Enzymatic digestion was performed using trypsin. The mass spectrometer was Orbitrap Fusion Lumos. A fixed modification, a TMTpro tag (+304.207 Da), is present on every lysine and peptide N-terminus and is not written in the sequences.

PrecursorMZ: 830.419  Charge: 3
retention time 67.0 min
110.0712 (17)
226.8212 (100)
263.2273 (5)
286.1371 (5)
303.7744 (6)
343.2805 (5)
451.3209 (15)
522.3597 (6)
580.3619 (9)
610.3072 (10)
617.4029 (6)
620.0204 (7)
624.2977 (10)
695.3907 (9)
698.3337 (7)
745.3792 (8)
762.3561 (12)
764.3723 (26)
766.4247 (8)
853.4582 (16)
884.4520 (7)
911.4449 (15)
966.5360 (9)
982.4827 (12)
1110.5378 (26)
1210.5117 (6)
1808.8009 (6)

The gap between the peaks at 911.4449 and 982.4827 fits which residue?
A residue mass of 71.0371, that of alanine (A), matches the observed gap of 71.0378.

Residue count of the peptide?
Its length is 16 residues.

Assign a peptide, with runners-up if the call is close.
TQDDFAQHFELSADEK, secure, 99%

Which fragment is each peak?
110.07 = Imm-H; 451.32 = y_1; 580.36 = y_2; 624.30 = b_8^2+; 695.39 = y_3; 745.38 = y_10-18^2+; 762.36 = b_10^2+; 764.37 = b_4; 766.42 = y_4; 853.46 = y_5; 911.44 = b_5; 966.54 = y_6; 982.48 = b_6; 1110.54 = b_7

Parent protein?
Lysine 2,3-aminomutase (kamA, Q6MI32), residues 61 to 76.

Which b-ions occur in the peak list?
b4, b5, b6, b7, b8 and b10.